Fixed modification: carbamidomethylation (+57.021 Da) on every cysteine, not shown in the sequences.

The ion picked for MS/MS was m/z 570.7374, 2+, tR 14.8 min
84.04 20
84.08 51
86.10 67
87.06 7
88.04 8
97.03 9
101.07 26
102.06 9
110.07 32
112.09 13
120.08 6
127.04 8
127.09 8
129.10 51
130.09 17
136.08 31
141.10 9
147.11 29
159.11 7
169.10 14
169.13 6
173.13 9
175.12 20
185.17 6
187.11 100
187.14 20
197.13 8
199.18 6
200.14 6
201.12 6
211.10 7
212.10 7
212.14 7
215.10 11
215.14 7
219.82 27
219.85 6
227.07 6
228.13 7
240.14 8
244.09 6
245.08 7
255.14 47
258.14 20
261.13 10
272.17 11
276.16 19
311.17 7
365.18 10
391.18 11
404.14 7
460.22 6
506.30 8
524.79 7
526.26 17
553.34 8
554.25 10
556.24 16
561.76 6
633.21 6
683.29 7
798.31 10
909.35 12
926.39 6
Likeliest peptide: DVQDEYDEK
Confidence: confident
Modified residues: none; Precursor mass error: -1.4 ppm; Matched intensity: 45%; Bonds covered: 7 of 8; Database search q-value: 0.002; Organism: Plasmodium falciparum; Neutral mass: 1139.460 Da; Stretches of unproven order: D1-V2
Ions assigned:
187.11  a2+
129.10  y1-H2O+
84.08  imm. K-NH3
136.08  imm. Y
147.11  y1+
101.07  imm. Q
84.04  imm. E-H2O
258.14  y2-H2O+
276.16  y2+
130.09  y1-NH3+
909.35  y7-NH3+
215.10  b2+
391.18  y3+
554.25  y4+
798.31  y6+
102.06  imm. E
88.04  a1+
683.29  y5+

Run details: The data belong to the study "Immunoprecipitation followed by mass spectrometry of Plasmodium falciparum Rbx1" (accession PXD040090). Sample organism: Plasmodium falciparum 3D7. Parasite lysates (NP-40) immunoprecipitated with Myc-Trap beads; eluates stacked on SDS-PAGE, in-gel trypsin digestion; LC-MS/MS on Q Exactive HF with HCD fragmentation. Sample details: treatment: Myc-Trap immunoprecipitation; extract: anti-Myc immunoprecipitate eluate. Protein cleavage by trypsin. MS/MS on Q Exactive HF, fragmentation by HCD.